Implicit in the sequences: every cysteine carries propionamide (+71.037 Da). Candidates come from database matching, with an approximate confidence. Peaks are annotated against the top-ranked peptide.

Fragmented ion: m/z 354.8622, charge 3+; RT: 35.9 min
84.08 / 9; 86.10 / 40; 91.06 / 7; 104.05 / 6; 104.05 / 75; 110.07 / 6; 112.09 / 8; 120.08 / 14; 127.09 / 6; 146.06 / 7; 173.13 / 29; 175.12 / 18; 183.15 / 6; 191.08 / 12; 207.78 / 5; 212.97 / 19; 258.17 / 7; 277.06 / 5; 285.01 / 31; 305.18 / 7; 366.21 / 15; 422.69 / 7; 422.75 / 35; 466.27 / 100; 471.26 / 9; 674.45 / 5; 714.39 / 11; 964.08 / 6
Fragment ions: L/I immonium = 86.10; M immonium = 104.05; R-NH3 immonium = 112.09; y1 = 175.12; a2 = 191.08; y4(2+) = 258.17; y6(2+) = 366.21; y7(2+) = 422.75; y8(2+) = 466.27; y6-NH3 = 714.39
Top candidate: MSISEALRR
P(correct): 0.99
Lower-ranked matches: nothing close
PTMs: none | Calculated monoisotopic mass: 1061.5652 Da | Precursor mass error: -0.4 ppm | Matched intensity: 63% | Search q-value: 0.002 | From protein: Epiplakin 1 (EPPK1, A0A3Q1LMV9) | Neutral mass: 1061.565 Da

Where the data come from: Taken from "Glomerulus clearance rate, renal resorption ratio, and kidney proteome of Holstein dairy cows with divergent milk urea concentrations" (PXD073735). The sample material stems from Bos taurus. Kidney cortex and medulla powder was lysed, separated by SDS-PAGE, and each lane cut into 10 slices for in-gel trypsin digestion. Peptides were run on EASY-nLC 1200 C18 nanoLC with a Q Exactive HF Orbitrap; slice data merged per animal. For digestion, trypsin was used. The spectra were recorded on Q Exactive HF.